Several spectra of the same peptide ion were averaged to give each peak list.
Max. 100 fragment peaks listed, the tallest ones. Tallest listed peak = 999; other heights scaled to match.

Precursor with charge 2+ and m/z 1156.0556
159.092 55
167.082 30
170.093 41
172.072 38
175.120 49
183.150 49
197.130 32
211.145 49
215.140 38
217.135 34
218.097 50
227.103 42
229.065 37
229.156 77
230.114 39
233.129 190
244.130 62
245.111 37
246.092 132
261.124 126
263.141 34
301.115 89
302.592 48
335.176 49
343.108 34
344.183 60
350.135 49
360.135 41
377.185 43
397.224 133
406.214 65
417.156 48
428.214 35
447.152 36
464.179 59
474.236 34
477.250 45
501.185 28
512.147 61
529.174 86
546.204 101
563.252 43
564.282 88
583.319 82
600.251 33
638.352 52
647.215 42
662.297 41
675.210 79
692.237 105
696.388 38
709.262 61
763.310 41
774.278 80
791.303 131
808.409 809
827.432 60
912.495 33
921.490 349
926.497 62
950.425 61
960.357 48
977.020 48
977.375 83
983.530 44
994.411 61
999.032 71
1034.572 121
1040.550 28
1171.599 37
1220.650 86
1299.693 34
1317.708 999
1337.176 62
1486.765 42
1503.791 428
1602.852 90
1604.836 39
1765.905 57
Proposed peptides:
1. NMNGEYVWPWILPFSAAGMK (very high)
Modified residues: none; Calculated mass: 2310.0966 Da; Share of listed intensity explained: 71%; Backbone bonds with an ion: 15 of 19; Stretches of unproven order: N1-M2, P13-F14, G18-K20
Interpreted peaks: 159.092: immonium W; 172.072: internal NG; 183.150: internal LP-CO; 211.145: internal LP; 218.097: a2; 229.065: b2-NH3; 230.114: internal SAA; 246.092: b2; 261.124: y2-NH3; 263.141: internal YV; 301.115: internal NGE; 335.176: y3; 343.108: b3-NH3; 350.135: internal GEY; 360.135: b3; 377.185: internal FSAA; 397.224: internal PWI; 406.214: y4; 417.156: b4; 464.179: internal NGEY; 474.236: internal PFSAA; 477.250: y5; 529.174: b5-NH3; 546.204: b5; 564.282: y6; 692.237: b6-NH3; 709.262: b6; 791.303: b7-NH3; 808.409: y8; 921.490: y9; 977.375: b8-NH3; 994.411: b8; 1034.572: y10; 1220.650: y11; 1299.693: y12-H2O; 1317.708: y12; 1486.765: y13-NH3; 1503.791: y13; 1602.852: y14; 1765.905: y15

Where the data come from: Organism: Escherichia coli. Fragmentation used: HCD.